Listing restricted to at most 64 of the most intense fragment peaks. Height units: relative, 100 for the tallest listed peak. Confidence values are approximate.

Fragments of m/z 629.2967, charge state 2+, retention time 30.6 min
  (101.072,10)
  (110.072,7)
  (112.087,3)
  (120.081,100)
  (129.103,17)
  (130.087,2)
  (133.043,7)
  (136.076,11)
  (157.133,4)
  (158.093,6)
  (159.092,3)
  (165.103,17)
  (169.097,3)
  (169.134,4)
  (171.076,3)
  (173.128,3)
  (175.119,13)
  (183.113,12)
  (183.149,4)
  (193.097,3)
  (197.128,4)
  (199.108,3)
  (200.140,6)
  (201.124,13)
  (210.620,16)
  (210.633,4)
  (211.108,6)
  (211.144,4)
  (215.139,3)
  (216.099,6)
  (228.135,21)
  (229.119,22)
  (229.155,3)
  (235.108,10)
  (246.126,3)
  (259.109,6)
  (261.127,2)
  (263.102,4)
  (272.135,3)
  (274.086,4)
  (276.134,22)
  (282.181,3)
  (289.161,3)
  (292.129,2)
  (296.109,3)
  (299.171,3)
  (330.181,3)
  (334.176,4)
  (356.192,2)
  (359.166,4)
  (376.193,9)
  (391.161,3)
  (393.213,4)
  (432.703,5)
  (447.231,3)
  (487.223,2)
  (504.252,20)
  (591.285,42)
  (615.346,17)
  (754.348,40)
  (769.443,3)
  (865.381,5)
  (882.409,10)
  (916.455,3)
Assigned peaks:
120.081 immonium F
591.285 y7
754.348 b6
229.119 b2
276.134 internal-FQ
504.252 b4
175.119 y1
201.124 a2
136.076 immonium Y
882.409 b8
235.108 internal-DF-CO
101.072 immonium Q
376.193 b3
216.099 internal-SGA
158.093 y1-NH3
211.108 b2-H2O
865.381 b8-NH3
432.703 y9-H2O²⁺
359.166 y4-NH3
263.102 internal-DF
447.231 y5
391.161 internal-DFQ
289.161 y3
272.135 y3-NH3
112.087 immonium R-NH3
292.129 internal-QY
487.223 b4-NH3
Best match: LDFQYSGASGGR
Estimated confidence: 0.99
Next best: none
Modified residues: none
Elemental formula: C54H80N16O19
Calculated monoisotopic mass: 1256.5786 Da
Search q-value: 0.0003
Observed mass: 1256.579 Da

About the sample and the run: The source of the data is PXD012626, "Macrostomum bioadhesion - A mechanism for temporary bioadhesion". Sample source (organism): Macrostomum lignano. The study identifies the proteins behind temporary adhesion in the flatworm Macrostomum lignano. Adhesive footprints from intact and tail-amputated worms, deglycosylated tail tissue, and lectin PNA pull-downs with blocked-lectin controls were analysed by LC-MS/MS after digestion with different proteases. Experimental condition: strain: DV1. Proteins were subjected to digestion with trypsin. The mass spectrometer used was Q Exactive, with HCD as the fragmentation method.